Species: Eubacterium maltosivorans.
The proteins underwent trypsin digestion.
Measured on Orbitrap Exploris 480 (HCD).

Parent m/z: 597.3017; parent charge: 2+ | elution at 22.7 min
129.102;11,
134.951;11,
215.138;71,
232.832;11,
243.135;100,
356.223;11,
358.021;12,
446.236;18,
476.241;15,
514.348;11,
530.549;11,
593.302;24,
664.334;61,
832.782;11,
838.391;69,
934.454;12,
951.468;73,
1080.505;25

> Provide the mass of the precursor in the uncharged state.
1192.589 Da, where the mass equals 2 times (m/z − 1.00728).

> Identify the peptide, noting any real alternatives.
IELC[Propionamide]AFNGQK
Posterior probability: 90%
Also possible: none in contention

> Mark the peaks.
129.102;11 y1-H2O,
134.951;11 ?,
215.138;71 a2,
232.832;11 ?,
243.135;100 b2,
356.223;11 b3,
358.021;12 ?,
446.236;18 y4,
476.241;15 y8²⁺,
514.348;11 ?,
530.549;11 ?,
593.302;24 y5,
664.334;61 y6,
832.782;11 ?,
838.391;69 y7,
934.454;12 y8-NH3,
951.468;73 y8,
1080.505;25 y9

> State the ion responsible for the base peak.
At m/z 243.135: b2, corresponding to the first 2 residues (IE), charge 1+.

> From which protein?
NimC/NimA family protein (CPZ25_004665, A0A2A5TGD0), residues 59 to 68.